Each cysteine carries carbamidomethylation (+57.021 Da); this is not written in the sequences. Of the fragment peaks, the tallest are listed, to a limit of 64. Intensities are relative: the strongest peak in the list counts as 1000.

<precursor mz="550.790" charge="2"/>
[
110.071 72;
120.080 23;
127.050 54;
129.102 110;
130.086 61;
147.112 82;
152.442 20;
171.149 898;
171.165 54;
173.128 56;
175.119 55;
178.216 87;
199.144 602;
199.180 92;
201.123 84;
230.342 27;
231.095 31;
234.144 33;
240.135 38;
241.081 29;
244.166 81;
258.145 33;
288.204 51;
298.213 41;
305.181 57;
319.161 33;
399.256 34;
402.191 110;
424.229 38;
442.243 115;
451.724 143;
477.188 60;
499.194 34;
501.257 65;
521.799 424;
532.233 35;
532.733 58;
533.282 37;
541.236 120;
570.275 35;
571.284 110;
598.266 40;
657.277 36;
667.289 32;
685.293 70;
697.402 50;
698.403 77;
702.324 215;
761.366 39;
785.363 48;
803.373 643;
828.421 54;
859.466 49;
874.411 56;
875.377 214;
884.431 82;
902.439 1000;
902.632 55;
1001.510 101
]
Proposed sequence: VVVTMEHSAK
Match confidence: 99%
Protein match: Succinyl-CoA:3-ketoacid coenzyme A transferase 1, mitochondrial (OXCT1, P55809) | Species: Homo sapiens | Observed mass: 1099.565 Da
Fragment assignments:
* 110.071 = H immonium
* 129.102 = y1-H2O
* 130.086 = y1-NH3
* 147.112 = y1
* 171.149 = a2
* 199.144 = b2
* 201.123 = y2-NH3
* 298.213 = b3
* 305.181 = y3
* 399.256 = b4
* 402.191 = y7²⁺
* 424.229 = y4-H2O
* 442.243 = y4
* 451.724 = y8²⁺
* 499.194 = int. TMEH
* 501.257 = y9²⁺
* 571.284 = y5
* 685.293 = y6-NH3
* 702.324 = y6
* 785.363 = y7-H2O
* 803.373 = y7
* 884.431 = y8-H2O
* 902.439 = y8
* 1001.510 = y9

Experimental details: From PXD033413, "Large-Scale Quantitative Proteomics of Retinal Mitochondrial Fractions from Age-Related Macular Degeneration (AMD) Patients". The analysed material came from Homo sapiens. Proteins were proteolysed with trypsin. Run on Orbitrap Fusion Lumos.